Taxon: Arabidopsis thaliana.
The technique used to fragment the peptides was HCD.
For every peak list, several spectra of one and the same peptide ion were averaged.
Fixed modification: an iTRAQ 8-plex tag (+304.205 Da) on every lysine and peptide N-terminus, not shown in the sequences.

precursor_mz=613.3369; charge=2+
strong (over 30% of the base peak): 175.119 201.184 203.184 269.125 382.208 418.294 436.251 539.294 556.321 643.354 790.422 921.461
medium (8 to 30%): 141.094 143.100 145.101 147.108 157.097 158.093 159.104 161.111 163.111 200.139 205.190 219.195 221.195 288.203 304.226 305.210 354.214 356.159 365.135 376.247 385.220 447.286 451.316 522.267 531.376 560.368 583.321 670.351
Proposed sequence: MFSPGNLR
Reliability: 0.99
Not ruled out: none
Modified residues: only the fixed ones
Elemental formula: C47[13C]7H88N15[15N]O14S
Monoisotopic mass: 1224.6592 Da
Share of listed intensity explained: 46%
Bonds covered: 5 of 7
Stretches of unproven order: P4-N6
Identified fragments: 175.119 -> y1+ | 288.203 -> y2+ | 556.321 -> y5+ | 643.354 -> y6+ | 790.422 -> y7+ | 436.251 -> b1+ | 583.321 -> b2+ | 670.351 -> b3+ | 158.093 -> y1-NH3+ | 385.220 -> y3-NH3+ | 539.294 -> y5-NH3+ | 269.125 -> internal PGN | 356.159 -> internal SPGN | 382.208 -> internal PGNL | 305.210 -> cleaved tag